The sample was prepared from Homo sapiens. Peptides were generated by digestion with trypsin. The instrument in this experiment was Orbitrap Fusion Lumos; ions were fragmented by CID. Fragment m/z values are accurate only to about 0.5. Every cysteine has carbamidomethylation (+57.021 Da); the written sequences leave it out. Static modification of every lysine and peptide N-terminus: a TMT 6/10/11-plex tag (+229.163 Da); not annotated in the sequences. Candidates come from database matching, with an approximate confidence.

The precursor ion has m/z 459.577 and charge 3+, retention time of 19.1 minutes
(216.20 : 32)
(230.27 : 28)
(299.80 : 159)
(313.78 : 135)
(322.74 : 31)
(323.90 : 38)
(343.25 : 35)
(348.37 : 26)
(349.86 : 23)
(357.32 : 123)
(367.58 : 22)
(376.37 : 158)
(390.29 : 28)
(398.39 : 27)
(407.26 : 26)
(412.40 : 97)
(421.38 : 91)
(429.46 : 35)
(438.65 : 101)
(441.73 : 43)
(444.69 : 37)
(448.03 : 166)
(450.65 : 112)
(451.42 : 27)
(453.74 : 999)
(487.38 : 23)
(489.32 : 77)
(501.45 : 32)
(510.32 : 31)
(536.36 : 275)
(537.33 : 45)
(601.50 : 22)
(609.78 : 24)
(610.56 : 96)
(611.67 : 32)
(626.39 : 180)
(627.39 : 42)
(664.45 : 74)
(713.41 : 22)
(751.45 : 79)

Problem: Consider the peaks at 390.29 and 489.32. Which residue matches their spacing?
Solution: The difference is 99.03, which corresponds to valine (V), residue mass 99.07.

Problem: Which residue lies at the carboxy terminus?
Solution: Lysine, written K.

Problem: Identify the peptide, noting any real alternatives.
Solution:
1. CVHSQCK [0.99]

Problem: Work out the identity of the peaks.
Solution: {"313.78": "b3++", "357.32": "b4++", "376.37": "y1+", "390.29": "b1+", "412.40": "b5-H2O++", "421.38": "b5++", "444.69": "y5++", "453.74": "prec-H2O+++", "489.32": "b2+", "501.45": "b6++", "536.36": "y2+", "537.33": "y2+ isotope", "626.39": "b3+", "627.39": "b3+ isotope", "664.45": "y3+", "713.41": "b4+", "751.45": "y4+"}